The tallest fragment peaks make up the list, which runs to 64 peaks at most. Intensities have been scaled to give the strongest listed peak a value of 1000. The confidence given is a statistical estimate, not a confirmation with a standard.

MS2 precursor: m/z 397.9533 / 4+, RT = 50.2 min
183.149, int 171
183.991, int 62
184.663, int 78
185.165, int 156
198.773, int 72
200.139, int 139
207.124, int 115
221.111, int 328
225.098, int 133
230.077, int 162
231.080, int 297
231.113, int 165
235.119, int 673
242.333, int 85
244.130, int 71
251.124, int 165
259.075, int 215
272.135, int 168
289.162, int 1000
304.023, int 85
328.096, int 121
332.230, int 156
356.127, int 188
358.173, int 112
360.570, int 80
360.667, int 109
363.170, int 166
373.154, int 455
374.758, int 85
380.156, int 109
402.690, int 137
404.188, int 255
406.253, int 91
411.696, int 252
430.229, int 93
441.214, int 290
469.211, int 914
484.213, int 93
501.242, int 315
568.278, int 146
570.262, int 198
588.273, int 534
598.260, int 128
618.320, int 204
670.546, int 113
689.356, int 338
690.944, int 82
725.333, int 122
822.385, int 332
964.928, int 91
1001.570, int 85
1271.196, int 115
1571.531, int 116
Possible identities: {"M(ox)E(-h2o)PIVAKPHSPDNR": 0.90}
Modified residues: oxidation on M1 and dehydration on E2
Formula: C68H109N21O21S
Matched intensity: 64%
Cleavages seen: 10 of 13
Observed mass: 1587.784 Da
Identified fragments: {"289.162": "y2", "469.211": "b4", "235.119": "int(PH)", "588.273": "y5", "822.385": "y7", "501.242": "y4", "231.080": "a2", "441.214": "a4", "404.188": "y3", "411.696": "y7 2+", "259.075": "b2", "570.262": "y5-H2O", "356.127": "b3", "272.135": "y2-NH3", "363.170": "y6 2+", "251.124": "y4 2+", "230.077": "int(DN)", "568.278": "b5", "200.139": "int(AK)", "402.690": "y7-H2O 2+", "225.098": "int(HS)", "725.333": "y6", "207.124": "int(PH-CO)", "484.213": "y4-NH3"}

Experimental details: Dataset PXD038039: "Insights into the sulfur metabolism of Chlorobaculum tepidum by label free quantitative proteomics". organism=Chlorobaculum tepidum TLS. The enzyme used for digestion was trypsin. Fragmentation = HCD.